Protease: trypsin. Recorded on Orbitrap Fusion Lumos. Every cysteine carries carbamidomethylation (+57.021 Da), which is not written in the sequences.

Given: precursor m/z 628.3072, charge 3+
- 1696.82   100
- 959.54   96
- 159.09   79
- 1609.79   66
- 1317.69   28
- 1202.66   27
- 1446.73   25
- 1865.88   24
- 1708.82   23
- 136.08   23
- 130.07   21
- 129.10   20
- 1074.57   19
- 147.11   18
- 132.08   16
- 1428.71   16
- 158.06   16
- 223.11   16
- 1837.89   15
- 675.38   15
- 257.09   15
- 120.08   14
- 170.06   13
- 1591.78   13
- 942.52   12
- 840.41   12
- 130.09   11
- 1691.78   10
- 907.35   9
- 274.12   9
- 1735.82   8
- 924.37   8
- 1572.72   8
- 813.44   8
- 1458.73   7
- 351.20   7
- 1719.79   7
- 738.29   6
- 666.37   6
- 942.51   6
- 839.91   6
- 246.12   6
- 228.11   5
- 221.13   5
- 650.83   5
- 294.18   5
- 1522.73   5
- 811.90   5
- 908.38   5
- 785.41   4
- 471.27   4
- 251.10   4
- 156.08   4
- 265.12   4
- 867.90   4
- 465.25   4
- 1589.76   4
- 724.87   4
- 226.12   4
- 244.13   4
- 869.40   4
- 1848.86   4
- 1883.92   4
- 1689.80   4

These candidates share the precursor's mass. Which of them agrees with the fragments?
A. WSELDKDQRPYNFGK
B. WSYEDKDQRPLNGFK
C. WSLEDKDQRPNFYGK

B, peptide WSYEDKDQRPLNGFK.

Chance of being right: 99%
Annotated peaks:
- immonium F, 120.08
- y1-H2O, 129.10
- y1-NH3, 130.09
- immonium Y, 136.08
- y1, 147.11
- immonium W, 159.09
- internal SY-CO, 223.11
- internal DK, 244.13
- a2, 246.12
- internal SY, 251.10
- b2, 274.12
- y2, 294.18
- y3, 351.20
- y4, 465.25
- y6, 675.38
- y14-H2O++, 839.91
- y14-NH3++, 840.41
- b7-NH3, 907.35
- b7, 924.37
- y8-NH3, 942.51
- y8, 959.54
- y9, 1074.57
- y10, 1202.66
- y11, 1317.69
- y12-H2O, 1428.71
- y12, 1446.73
- b13-NH3, 1572.72
- y13-H2O, 1591.78
- y13, 1609.79
- y14, 1696.82